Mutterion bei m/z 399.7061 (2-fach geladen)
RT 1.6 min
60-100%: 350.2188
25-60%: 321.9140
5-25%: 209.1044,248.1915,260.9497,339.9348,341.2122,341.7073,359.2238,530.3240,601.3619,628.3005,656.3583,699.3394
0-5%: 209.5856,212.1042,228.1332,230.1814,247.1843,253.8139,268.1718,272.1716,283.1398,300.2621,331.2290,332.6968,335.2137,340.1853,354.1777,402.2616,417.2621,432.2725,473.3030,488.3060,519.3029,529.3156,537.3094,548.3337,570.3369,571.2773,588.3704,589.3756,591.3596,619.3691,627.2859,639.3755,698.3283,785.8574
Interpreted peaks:
530.3240: y6-H3PO4
628.3005: y6
248.1915: y2
699.3394: y7
601.3619: y7-H3PO4
331.2290: y3-H3PO4
230.1814: y2-H2O
402.2616: y4-H3PO4
571.2773: y5
228.1332: b3
473.3030: y5-H3PO4
Proposed peptide: VAGAAT(ph)PK(+4)
Confidence in the match: 99%
Other candidates: nothing close
Molecular formula: C31H52[2H]4N9O13P; Calculated mass: 797.3986 Da; Precursor error: -1.2 ppm; Matched intensity: 25%; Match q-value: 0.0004; Species: Homo sapiens; Order not shown by the fragments: A4-T6, P7-K8

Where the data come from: In terms of species, the sample is from Homo sapiens. Sample conditions: strain: Jurkat (CD22BBz CAR clone) co-incubated with NALM6; material: cells; time: 15 min co-incubation; extract: phosphopeptides (TiO2 and Fe-NTA enrichment); fraction: high pH fraction 5. Digested with trypsin. Run on Q Exactive HF-X, fragmented with HCD.